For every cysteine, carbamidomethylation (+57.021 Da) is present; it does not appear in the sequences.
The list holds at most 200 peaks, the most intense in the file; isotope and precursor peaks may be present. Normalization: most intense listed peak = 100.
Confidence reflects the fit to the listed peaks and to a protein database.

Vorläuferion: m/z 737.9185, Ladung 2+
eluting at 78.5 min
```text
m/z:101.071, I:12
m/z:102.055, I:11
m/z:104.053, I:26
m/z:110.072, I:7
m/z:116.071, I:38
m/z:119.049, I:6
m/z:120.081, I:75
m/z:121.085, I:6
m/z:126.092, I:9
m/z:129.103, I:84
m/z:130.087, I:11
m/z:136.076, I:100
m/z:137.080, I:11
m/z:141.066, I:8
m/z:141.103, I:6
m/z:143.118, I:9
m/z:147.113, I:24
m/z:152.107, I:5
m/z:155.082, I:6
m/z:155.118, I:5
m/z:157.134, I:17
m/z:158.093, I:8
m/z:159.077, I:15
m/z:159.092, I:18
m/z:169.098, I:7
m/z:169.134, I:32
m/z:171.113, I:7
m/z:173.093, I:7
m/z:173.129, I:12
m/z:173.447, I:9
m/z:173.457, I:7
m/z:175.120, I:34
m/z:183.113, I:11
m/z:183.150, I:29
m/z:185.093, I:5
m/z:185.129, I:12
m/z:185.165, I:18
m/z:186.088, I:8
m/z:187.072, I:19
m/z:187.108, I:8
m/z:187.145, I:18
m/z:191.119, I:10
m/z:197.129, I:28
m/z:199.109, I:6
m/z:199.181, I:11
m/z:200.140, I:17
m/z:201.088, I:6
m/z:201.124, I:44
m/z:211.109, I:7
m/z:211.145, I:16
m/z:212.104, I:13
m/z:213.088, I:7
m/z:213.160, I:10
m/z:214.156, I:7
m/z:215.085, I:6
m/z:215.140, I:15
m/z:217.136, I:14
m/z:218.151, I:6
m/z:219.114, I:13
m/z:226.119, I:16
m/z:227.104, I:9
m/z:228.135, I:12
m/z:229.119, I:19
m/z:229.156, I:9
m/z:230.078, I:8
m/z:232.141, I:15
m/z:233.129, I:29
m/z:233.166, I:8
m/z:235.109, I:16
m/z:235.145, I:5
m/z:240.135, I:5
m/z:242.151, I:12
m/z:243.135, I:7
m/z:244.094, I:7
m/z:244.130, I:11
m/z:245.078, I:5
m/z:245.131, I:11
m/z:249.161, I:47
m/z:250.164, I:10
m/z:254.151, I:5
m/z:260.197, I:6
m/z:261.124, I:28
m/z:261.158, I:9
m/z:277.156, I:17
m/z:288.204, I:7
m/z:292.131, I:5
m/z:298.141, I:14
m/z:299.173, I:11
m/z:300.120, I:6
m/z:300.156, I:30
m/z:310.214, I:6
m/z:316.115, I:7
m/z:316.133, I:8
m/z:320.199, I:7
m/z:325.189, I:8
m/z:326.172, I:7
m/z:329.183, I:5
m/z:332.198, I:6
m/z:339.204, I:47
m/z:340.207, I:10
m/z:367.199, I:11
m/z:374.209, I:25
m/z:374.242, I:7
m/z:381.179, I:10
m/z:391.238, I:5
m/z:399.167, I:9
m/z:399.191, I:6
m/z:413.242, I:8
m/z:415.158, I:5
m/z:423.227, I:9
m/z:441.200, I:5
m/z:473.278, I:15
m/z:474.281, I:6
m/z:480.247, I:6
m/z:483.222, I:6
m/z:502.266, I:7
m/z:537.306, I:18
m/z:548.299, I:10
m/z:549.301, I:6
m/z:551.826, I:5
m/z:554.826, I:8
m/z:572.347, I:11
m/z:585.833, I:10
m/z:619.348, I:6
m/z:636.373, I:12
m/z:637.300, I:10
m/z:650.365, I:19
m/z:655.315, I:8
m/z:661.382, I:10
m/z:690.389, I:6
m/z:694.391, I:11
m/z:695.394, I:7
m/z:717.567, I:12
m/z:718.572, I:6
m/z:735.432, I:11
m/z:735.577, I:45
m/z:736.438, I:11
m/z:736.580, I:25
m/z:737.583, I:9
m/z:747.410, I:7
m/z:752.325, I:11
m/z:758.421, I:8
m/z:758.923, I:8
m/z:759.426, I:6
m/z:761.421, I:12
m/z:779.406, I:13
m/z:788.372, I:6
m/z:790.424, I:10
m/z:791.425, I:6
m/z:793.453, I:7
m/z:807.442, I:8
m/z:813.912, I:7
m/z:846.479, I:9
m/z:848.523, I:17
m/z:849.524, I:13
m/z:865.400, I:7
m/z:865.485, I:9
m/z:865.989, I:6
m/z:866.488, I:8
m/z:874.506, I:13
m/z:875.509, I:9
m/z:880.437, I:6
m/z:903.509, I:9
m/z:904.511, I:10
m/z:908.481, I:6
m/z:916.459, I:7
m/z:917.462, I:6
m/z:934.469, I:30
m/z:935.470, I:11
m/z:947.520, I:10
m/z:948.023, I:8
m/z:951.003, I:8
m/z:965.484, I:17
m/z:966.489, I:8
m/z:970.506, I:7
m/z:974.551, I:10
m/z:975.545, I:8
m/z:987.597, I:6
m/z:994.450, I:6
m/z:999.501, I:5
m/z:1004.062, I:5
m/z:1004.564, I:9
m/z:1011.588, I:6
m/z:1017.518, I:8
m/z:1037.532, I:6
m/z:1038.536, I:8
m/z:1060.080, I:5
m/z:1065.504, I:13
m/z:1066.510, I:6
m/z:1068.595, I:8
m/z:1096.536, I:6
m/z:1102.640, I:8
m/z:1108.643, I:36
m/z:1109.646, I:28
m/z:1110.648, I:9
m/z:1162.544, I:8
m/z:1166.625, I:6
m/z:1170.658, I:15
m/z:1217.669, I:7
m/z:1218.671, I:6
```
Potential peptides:
1. (-17.03)-QVGVPYIVVYLNK (0.99)
Modified residues: cyclisation to pyroglutamate on the N-terminus; Elemental formula: C72H111N15O18; Explained intensity: 21%; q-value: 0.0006; Precursor neutral mass: 1473.822 Da; Residues the ladder does not order: Q1-V2, G3-V4, I7-V8
Annotation:
* 147.113 = y1
* 261.158 = y2
* 374.242 = y3
* 537.306 = y4
* 636.373 = y5
* 848.523 = y7
* 1011.588 = y8
* 1108.643 = y9
* 554.826 = y9^2
* 211.109 = b2
* 367.199 = b4
* 129.103 = y1-18
* 130.087 = y1-17
* 244.130 = y2-17
* 619.348 = y5-17
* 183.113 = a2
* 240.135 = a3
* 339.204 = a4
* 101.071 = immonium Q
* 136.076 = immonium Y
* 137.080 = immonium Y+i
* 340.207 = a4+i
* 849.524 = y7+i
* 1109.646 = y9+i
* 1110.648 = y9+2i

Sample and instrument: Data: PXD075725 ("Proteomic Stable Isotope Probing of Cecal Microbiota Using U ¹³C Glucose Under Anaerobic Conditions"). Sample details: organism: mouse cecal microbiota; treatment: 100% U-13C glucose labelling; medium: deoxygenated M9 medium with 0.3 g/L sodium thioglycolate; setting: anaerobic incubation. Proteolysis was carried out with trypsin. Recorded with HCD fragmentation (instrument: Orbitrap Fusion Lumos).